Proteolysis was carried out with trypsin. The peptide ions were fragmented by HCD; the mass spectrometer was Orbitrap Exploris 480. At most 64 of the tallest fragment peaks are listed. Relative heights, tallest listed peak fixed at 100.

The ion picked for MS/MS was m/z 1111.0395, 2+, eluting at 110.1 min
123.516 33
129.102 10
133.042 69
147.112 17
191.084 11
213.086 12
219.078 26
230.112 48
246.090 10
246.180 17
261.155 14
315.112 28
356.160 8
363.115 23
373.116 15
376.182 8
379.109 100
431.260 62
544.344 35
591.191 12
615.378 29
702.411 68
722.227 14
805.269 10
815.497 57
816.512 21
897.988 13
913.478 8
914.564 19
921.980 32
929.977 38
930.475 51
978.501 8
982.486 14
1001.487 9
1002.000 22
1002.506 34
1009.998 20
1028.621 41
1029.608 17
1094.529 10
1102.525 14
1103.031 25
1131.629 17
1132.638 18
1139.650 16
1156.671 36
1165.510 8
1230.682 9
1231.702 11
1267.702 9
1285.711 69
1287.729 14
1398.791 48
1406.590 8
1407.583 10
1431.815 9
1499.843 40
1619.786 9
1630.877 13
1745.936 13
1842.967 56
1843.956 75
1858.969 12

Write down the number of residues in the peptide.
Length: 20 residues.

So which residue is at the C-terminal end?
The residue is lysine (K).

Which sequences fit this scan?
1) M[Oxidation]AC[Carbamidomethyl]PDMTLEQNVLSALGQVK (high)

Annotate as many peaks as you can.
129.102: y1-H2O
133.042: immonium C(cam)
147.112: y1
191.084: a2
213.086: internal PD
219.078: b2
246.180: y2
315.112: b3-CH4SO
373.116: internal C[Carbamidomethyl]PD
379.109: b3
431.260: y4
544.344: y5
591.191: b5
615.378: y6
702.411: y7
722.227: b6
805.269: b7-H2O
815.497: y8
913.478: y17-NH3^2
914.564: y9
921.980: y17^2
1002.000: y18^2
1002.506: y18^2 M+1
1028.621: y10
1102.525: precursor-NH3^2
1103.031: precursor-NH3^2 M+1
1139.650: y11-NH3
1156.671: y11
1267.702: y12-H2O
1285.711: y12
1398.791: y13
1406.590: b12
1407.583: b12 M+1
1499.843: y14
1630.877: y15
1842.967: y17
1843.956: y17 M+1

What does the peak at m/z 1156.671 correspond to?
That's y11 at m/z 1156.671, in other words the last 11 residues (QNVLSALGQVK), charge 1+.